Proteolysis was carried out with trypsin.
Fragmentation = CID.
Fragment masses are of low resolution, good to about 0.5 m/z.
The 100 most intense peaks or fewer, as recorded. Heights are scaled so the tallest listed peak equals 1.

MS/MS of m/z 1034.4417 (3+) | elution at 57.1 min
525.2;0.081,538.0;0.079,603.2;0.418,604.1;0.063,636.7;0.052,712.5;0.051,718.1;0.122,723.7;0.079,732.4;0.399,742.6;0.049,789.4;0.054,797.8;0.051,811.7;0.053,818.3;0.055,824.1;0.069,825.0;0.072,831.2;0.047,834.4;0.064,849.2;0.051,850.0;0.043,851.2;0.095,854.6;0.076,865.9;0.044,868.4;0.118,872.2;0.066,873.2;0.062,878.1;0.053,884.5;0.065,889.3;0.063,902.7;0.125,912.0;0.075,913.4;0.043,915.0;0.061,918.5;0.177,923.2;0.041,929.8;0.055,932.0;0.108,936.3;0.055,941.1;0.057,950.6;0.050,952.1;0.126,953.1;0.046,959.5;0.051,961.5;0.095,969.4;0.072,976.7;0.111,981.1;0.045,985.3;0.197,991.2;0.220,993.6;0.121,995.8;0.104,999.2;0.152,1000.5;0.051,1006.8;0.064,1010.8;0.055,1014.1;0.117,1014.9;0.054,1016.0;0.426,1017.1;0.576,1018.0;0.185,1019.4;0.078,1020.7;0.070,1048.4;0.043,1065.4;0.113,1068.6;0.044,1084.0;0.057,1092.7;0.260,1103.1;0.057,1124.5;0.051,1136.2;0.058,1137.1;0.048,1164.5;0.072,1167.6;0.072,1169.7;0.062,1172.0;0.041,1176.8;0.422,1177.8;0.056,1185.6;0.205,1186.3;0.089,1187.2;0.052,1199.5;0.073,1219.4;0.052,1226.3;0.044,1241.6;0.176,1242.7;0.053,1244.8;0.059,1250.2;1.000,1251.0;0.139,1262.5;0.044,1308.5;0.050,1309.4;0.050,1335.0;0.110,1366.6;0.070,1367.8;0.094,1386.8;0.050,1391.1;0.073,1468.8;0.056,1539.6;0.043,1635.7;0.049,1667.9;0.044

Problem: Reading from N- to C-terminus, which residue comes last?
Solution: Residue: arginine (R).

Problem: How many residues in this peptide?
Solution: 27 residues in total.

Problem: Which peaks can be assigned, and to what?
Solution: y5 = 603.2; y6 +E = 732.4; y8 +SV = 918.5; y9 +F = 1065.4; y11 +ED = 1309.4; y12 +G = 1366.6; y15++ +EAT = 834.4; y17++ +NV = 941.1; b9 = 1164.5; b12++ +GNV = 718.1; b15++ +EAT = 868.4; b17++ +GE = 961.5; b19++ +DF = 1092.7; b21++ +SV = 1185.6; b22++ +E = 1250.2; y17-H2O++ = 932.0; b21-H2O++ = 1176.8; y5 M+1 = 604.1

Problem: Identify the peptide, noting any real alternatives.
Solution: NRDLDEEYEGNVEATGEDFSVEPSDER 99%

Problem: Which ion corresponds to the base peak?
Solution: That peak, m/z 1250.2, is b22++: the first 22 residues (NRDLDEEYEGNVEATGEDFSVE), charge 2+.

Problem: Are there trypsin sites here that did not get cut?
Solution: Total missed: 1 (after R2).

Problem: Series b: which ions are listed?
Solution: b9, b12, b15, b17, b19, b21 and b22.